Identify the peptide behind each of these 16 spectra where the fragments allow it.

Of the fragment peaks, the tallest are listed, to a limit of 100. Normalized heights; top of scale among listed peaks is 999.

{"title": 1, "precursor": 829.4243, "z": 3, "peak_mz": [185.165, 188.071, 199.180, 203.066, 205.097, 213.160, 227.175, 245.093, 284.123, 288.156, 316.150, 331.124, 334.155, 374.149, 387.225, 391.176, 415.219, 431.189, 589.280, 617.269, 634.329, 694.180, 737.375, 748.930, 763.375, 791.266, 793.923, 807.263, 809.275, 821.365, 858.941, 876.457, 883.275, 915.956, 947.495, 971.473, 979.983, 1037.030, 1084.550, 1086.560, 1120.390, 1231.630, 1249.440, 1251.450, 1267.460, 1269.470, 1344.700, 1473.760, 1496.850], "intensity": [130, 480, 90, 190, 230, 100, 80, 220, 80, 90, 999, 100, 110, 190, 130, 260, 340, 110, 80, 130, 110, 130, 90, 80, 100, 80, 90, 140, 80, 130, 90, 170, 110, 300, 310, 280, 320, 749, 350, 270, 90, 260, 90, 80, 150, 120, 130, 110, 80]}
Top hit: SDLVLQDELELFHALEAW[Dioxidation]LGR
Posterior probability: 85%
Modified residues: dioxidation on W18 | Formula: C112H172N28O36 | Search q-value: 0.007 | Species: Mus musculus
Assigned peaks: int LV-28 185.17; b2 203.07; int LV 213.16; a3 288.16; b3 316.15; a4 387.23; b4 415.22; y5 634.33; y12^2 737.38; y6 763.38; y13^2 793.92; y7 876.46; y15^2 915.96; y8 947.50; y16-17^2 971.47; y16^2 979.98; y9 1084.55; y10 1231.63; y11 1344.70; y12 1473.76

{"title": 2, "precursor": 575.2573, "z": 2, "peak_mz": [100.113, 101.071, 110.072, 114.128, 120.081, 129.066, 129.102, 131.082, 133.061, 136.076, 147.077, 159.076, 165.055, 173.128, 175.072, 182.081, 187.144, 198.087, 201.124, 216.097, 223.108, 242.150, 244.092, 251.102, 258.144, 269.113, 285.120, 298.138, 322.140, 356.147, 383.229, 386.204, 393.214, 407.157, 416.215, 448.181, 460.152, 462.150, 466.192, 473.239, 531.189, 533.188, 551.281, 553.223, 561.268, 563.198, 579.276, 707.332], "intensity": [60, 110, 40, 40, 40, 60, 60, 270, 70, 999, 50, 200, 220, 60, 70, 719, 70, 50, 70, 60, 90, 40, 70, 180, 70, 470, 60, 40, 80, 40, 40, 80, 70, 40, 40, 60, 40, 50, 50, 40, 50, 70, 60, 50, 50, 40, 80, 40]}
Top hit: SAYSGLQSSSY
Posterior probability: 99%
Modified residues: none | Formula: C49H72N12O20 | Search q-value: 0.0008 | Species: Mus musculus | Specificity: one end was not made by the enzyme
Assigned peaks: immonium Q 101.07; a2 131.08; immonium Y 136.08; int SS-28 147.08; b2 159.08; int SS 175.07; y1 182.08; int QS-18 198.09; int QS 216.10; int LQ 242.15; y2-18 251.10; int SGL 258.14; y2 269.11; b3 322.14; y3 356.15; int SGLQ 386.20; int LQSS 416.22; b5-18 448.18; b5 466.19; a6 551.28; y5-18 553.22; b6-18 561.27; b6 579.28; b7 707.33

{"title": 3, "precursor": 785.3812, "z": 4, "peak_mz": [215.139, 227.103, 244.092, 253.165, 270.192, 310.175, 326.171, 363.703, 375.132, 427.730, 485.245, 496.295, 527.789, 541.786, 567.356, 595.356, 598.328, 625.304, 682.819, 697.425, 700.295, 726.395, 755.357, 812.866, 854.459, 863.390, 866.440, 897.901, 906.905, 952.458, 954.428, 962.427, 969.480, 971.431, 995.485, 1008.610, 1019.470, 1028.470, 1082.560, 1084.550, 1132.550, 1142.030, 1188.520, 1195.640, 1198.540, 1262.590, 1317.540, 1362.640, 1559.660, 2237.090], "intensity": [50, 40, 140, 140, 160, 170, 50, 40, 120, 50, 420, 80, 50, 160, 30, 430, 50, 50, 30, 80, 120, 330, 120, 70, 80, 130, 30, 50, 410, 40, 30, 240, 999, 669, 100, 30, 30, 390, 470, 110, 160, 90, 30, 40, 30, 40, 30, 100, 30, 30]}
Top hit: none found

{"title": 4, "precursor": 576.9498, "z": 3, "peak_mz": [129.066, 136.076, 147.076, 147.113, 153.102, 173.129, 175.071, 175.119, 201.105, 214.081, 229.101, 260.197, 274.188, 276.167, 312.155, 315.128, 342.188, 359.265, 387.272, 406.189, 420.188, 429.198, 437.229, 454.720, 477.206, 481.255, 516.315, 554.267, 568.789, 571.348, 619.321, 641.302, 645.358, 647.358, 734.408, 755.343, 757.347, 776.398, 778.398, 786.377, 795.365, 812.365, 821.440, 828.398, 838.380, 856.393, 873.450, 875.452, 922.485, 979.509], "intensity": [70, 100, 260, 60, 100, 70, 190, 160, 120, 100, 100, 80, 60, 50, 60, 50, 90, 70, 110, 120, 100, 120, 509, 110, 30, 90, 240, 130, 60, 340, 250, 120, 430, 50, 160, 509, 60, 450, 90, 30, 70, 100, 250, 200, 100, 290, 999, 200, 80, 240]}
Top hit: ANRPDSNTPMEEIVR
Posterior probability: 99%
Modified residues: none | Formula: C70H117N23O26S | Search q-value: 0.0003 | Species: Mus musculus | Specificity: one end was not made by the enzyme
Assigned peaks: y1 175.12; int PM-28 201.11; int PM 229.10; y2 274.19; b3 342.19; y3 387.27; b8-17^2 420.19; y7^2 437.23; y4 516.32; b5 554.27; b6 641.30; y5 645.36; b7 755.34; y6 776.40; a8 828.40; b8-18 838.38; b8 856.39; y7 873.45

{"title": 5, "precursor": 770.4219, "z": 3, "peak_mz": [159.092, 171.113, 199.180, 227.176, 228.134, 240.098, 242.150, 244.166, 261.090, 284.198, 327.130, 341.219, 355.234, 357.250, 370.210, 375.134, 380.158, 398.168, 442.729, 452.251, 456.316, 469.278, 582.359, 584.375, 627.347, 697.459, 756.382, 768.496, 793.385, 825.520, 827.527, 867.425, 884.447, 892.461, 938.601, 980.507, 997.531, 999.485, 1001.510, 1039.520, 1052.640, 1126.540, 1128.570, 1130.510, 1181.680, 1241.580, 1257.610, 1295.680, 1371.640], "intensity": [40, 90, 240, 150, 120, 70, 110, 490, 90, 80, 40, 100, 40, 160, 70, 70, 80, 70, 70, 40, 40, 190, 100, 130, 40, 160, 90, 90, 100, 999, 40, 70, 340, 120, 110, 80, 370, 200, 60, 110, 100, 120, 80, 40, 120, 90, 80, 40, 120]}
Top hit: LLGASNAEQLMENIGAIQVLPK
Posterior probability: 99%
Modified residues: none | Formula: C101H173N27O32S | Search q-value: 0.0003 | Species: Mus musculus | Specificity: one end was not made by the enzyme
Assigned peaks: int LG 171.11; a2 199.18; b2 227.18; int NI 228.13; int QL 242.15; y2 244.17; int ME 261.09; b3 284.20; int IQV 341.22; b4 355.23; y3 357.25; int GAIQ 370.21; int MEN 375.13; y4 456.32; y5 584.38; b7 627.35; y6 697.46; b8 756.38; y7 768.50; y8 825.52; b9-17 867.43; b9 884.45; y9 938.60; b10-17 980.51; b10 997.53; y10 1052.64; b11 1128.57; y11 1181.68; b12 1257.61; y12-17 1295.68; b13 1371.64

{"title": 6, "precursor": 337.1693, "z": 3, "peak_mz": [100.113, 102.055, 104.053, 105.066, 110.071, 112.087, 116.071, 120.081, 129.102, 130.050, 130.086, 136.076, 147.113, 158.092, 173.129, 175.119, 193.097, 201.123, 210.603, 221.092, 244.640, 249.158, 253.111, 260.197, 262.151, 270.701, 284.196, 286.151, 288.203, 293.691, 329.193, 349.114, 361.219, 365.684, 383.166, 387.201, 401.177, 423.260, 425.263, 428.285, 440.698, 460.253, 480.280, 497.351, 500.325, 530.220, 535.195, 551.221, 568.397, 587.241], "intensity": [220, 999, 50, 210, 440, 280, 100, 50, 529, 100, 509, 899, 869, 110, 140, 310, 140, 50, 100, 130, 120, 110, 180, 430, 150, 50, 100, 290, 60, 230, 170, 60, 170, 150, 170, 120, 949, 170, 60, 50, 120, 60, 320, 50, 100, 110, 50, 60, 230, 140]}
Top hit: REDEGYIK
Posterior probability: 99%
Modified residues: none | Formula: C43H68N12O16 | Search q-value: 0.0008 | Species: Mus musculus | Specificity: one end was not made by the enzyme
Assigned peaks: immonium E 102.06; immonium R-17 112.09; y1-18 129.10; y1-17 130.09; immonium Y 136.08; y1 147.11; int GY-28 193.10; int GY 221.09; y2 260.20; b2 286.15; b3-18 383.17; b3 401.18; y3 423.26; y4 480.28; b4 530.22; b5 587.24

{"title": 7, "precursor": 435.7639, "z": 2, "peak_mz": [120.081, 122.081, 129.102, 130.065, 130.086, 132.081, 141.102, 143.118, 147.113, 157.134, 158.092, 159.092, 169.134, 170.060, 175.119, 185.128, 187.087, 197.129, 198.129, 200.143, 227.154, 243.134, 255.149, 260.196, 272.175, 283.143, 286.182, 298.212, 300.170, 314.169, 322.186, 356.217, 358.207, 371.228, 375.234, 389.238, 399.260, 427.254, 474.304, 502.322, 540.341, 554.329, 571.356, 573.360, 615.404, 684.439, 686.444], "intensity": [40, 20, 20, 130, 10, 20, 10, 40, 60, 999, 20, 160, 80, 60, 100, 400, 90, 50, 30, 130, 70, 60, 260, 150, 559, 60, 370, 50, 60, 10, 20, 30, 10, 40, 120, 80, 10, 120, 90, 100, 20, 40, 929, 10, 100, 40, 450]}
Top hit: WLPVSLR
Posterior probability: 99%
Modified residues: none | Formula: C42H67N11O9 | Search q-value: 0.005 | Species: Mus musculus
Assigned peaks: y1-17 158.09; immonium W 159.09; int PV-28 169.13; y1 175.12; int PV 197.13; a2 272.18; y5^2 286.18; b2 300.17; y3-17 358.21; y3 375.23; precursor-17^2 427.25; y4 474.30; y5-17 554.33; y5 571.36; y6 684.44

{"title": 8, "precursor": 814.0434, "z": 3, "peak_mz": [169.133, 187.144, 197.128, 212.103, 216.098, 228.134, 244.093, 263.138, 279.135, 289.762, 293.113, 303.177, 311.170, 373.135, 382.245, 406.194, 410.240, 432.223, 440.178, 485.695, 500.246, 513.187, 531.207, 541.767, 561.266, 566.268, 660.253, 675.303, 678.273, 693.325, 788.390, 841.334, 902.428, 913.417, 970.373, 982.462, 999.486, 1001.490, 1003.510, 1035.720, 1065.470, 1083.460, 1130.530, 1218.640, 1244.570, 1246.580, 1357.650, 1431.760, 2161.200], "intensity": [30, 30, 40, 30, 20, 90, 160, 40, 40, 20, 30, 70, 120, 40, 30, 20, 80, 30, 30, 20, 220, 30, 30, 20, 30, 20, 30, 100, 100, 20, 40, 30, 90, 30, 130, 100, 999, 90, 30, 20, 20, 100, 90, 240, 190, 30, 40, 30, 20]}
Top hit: DQQ[Deamidated]SAFYEILNMPNLNEEQR
Posterior probability: 95%
Modified residues: deamidation on Q3 | Formula: C104H158N28O38S | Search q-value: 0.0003 | Species: Staphylococcus aureus
Assigned peaks: int PN 212.10; a2 216.10; int LN 228.13; b2 244.09; int YE 293.11; y2 303.18; b3 373.14; int YEI 406.19; y3 432.22; int FYE 440.18; y8^2 500.25; b5-18 513.19; b5 531.21; y4 561.27; b6-18 660.25; y5 675.30; b6 678.27; y6 788.39; b7 841.33; y7 902.43; b8 970.37; y8-17 982.46; y8 999.49; b9 1083.46; y9 1130.53; y10 1244.57; y11 1357.65

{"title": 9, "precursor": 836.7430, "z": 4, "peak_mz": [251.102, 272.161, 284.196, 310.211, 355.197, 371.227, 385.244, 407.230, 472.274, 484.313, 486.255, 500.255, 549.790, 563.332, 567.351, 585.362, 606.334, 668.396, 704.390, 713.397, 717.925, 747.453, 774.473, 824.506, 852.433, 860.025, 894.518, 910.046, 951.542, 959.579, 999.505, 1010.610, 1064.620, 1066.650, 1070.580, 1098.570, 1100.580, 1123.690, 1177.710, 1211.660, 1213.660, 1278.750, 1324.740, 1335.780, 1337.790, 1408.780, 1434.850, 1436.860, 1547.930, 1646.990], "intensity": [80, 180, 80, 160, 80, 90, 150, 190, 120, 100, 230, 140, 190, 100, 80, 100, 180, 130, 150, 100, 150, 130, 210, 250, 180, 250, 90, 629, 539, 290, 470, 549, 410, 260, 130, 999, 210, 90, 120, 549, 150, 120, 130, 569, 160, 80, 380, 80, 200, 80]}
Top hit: SYLFRNAFVLLTVTAVIVGTILGFALRPYK as its M+1 isotope
Posterior probability: 99%
Modified residues: none | Formula: C162H256N38O38 | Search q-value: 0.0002 | Species: Mus musculus
Assigned peaks: b2 251.10; int VTA 272.16; int AVI 284.20; int VTAV 371.23; int TAVI 385.24; y3 407.23; b8^2 500.26; b9^2 549.79; y4 563.33; b10^2 606.33; y12^2 668.40; b12-18^2 704.39; b12^2 713.40; y13^2 717.93; y6 747.45; y14^2 774.47; b7 852.43; y7 894.52; y17^2 910.05; y8 951.54; y18^2 959.58; b8 999.51; y9 1064.62; y20^2 1066.65; a9 1070.58; b9 1098.57; y10 1177.71; b10 1211.66; y11 1278.75; b11 1324.74; y12 1335.78; b12-17 1408.78; y13 1434.85; y14 1547.93; y15 1646.99

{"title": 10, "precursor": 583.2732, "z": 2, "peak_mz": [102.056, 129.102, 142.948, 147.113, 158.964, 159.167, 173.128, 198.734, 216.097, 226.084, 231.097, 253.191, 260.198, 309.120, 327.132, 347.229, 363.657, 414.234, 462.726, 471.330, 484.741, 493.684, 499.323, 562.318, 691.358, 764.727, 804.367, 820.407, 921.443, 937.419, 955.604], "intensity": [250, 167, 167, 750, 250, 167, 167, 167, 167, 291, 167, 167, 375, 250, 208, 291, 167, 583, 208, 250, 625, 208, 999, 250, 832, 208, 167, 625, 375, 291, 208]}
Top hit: ENTEENTSLK as its M+1 isotope
Posterior probability: 99%
Modified residues: none | Formula: C46H77N13O22 | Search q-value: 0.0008 | Species: Mus musculus
Assigned peaks: a1 102.06; y1-18 129.10; y1 147.11; a2 216.10; b2-18 226.08; int TE 231.10; y2 260.20; b3-18 327.13; y3 347.23; y5 562.32; y6 691.36; y7 820.41; y8 921.44

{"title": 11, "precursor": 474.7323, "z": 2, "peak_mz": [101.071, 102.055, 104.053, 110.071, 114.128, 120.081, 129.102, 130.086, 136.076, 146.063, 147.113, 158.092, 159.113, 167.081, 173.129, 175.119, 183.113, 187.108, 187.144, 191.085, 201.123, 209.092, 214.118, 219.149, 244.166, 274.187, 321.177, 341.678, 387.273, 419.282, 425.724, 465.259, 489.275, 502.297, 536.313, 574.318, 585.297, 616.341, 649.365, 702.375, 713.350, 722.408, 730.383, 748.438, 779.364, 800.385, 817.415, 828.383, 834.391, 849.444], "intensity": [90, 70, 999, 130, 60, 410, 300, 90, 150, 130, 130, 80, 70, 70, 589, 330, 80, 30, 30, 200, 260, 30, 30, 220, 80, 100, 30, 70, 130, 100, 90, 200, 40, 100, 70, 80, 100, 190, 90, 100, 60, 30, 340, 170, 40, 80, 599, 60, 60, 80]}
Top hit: MSNNDLVR
Posterior probability: 99%
Modified residues: none | Formula: C37H65N13O14S | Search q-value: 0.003 | Species: Mus musculus | Specificity: one end was not made by the enzyme
Assigned peaks: immonium M 104.05; y1-17 158.09; y1 175.12; a2 191.09; y2 274.19; y3 387.27; y4 502.30; y5 616.34; y6-17 713.35; y6 730.38; y7-17 800.39; y7 817.42

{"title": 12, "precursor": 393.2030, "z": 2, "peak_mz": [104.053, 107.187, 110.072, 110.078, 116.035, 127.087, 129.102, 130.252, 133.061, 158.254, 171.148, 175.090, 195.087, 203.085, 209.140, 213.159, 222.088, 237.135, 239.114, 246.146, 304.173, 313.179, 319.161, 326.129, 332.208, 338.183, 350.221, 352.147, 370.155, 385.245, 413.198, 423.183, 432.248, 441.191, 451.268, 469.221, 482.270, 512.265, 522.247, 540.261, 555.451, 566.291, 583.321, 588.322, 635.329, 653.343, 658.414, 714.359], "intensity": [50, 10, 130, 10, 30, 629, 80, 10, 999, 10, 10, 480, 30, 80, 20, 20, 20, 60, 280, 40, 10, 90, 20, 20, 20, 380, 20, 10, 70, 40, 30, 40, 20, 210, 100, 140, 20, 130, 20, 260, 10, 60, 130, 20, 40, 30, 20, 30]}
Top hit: AMTHVIN
Posterior probability: 99%
Modified residues: none | Formula: C33H56N10O10S | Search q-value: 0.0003 | Specificity: one end was not made by the enzyme
Assigned peaks: immonium M 104.05; immonium H 110.07; y1-17 116.04; y1 133.06; a2 175.09; b2 203.09; int HV-28 209.14; int VI 213.16; int HV 237.14; int TH 239.11; y2 246.15; int THV 338.18; int HVI 350.22; int MTH-18 352.15; int MTH 370.16; a4 413.20; b4-18 423.18; b4 441.19; int THVI 451.27; int MTHV 469.22; y4 482.27; a5 512.27; b5-18 522.25; b5 540.26; y5-17 566.29; y5 583.32; b6-18 635.33; b6 653.34; y6 714.36

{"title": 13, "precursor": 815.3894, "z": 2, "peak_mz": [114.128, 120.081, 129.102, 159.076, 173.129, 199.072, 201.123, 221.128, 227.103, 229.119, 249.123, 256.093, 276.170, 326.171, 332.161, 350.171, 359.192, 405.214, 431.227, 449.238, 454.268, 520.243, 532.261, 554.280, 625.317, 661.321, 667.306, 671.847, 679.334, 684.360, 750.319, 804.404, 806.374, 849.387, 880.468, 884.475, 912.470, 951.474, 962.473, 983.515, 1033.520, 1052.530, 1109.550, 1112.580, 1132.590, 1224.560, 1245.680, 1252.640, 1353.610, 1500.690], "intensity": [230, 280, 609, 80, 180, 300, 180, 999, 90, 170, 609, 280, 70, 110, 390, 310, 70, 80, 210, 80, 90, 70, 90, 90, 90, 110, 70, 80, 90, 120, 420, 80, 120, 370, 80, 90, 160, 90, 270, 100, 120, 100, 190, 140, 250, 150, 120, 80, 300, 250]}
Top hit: KFEDFLVSMENNR as its M+1 isotope
Posterior probability: 99%
Modified residues: none | Formula: C71H109N19O23S | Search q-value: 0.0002 | Species: Mus musculus
Assigned peaks: immonium F 120.08; b2 276.17; b3 405.21; b7-18^2 431.23; b4 520.24; b5 667.31; y6 750.32; precursor-17^2 806.37; y7 849.39; y8 962.47; y9 1109.55; y10 1224.56; y11 1353.61; y12 1500.69

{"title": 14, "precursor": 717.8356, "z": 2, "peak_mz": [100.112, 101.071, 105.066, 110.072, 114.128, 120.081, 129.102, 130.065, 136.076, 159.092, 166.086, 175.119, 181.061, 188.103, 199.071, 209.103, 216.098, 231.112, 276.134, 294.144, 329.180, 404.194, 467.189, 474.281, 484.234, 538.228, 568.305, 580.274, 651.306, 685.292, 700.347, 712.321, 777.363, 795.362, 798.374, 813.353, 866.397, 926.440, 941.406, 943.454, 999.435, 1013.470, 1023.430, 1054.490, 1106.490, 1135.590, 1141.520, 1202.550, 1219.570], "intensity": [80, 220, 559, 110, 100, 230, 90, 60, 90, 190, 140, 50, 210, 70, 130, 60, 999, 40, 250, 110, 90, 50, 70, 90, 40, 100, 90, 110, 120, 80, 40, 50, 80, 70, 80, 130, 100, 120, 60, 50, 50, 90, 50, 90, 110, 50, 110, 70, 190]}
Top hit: SQLDDVHAFQQF
Posterior probability: 99%
Modified residues: none | Formula: C64H91N17O21 | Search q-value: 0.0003 | Species: Mus musculus | Specificity: one end was not made by the enzyme
Assigned peaks: immonium Q 101.07; immonium H 110.07; immonium F 120.08; y1 166.09; a2 188.10; b2-17 199.07; int HA 209.10; b2 216.10; y2-18 276.13; y2 294.14; b3 329.18; y3-18 404.19; int DDVH 467.19; y6 777.36; b7 795.36; b8 866.40; b9 1013.47; y9 1106.49; b10 1141.52; y10-17 1202.55; y10 1219.57

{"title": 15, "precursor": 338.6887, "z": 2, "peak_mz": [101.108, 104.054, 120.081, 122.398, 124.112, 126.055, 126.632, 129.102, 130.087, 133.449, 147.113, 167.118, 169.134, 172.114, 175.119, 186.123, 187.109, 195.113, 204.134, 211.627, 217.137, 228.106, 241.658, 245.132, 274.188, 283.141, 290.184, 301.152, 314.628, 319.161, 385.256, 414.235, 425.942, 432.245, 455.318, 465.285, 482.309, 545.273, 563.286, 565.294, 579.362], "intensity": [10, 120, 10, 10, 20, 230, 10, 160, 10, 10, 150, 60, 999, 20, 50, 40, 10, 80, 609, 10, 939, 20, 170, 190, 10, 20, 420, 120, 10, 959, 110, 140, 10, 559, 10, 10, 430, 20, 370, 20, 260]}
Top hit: VSGLGDK as its M+1 isotope
Posterior probability: 95%
Modified residues: none | Formula: C28H50N8O11 | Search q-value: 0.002 | Species: Mus musculus
Assigned peaks: immonium K 101.11; y1-18 129.10; y1-17 130.09; y1 147.11; b2 187.11; y3-18 301.15; y3 319.16; b5 414.24; y4 432.25

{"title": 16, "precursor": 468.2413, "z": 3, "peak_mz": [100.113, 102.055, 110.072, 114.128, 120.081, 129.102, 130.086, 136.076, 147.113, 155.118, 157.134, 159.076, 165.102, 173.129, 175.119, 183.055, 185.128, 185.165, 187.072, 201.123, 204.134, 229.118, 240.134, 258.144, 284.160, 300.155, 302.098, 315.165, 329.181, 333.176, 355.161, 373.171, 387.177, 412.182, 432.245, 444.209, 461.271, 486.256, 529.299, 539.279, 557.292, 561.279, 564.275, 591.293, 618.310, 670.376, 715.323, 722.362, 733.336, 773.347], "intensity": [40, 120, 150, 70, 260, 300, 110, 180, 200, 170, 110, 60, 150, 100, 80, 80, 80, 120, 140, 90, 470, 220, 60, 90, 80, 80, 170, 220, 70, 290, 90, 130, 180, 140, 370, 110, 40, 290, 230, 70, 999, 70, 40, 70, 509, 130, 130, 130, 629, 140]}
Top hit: KEDIAIN[Deamidated]GEVEGK
Posterior probability: 90%
Modified residues: deamidation on N7 | Formula: C59H99N15O24 | Species: Mus musculus
Assigned peaks: immonium E 102.06; y1-18 129.10; y1-17 130.09; y1 147.11; int IA-28 157.13; int GE-28 159.08; int IA 185.13; int GE 187.07; int DI-28 201.12; y2 204.13; int DI 229.12; b2-18 240.13; b2 258.14; int DIA 300.16; int N[Deamidated]GE 302.10; y3-18 315.17; y3 333.18; b3-18 355.16; b3 373.17; y4 432.25; b4 486.26; a5 529.30; b5-18 539.28; b5 557.29; b11-18^2 591.29; y6 618.31; b6 670.38; y7-18 715.32; y7 733.34

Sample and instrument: Sample source (organism): Mus musculus. Digestion enzyme: trypsin. For these measurements the instrument was Q Exactive.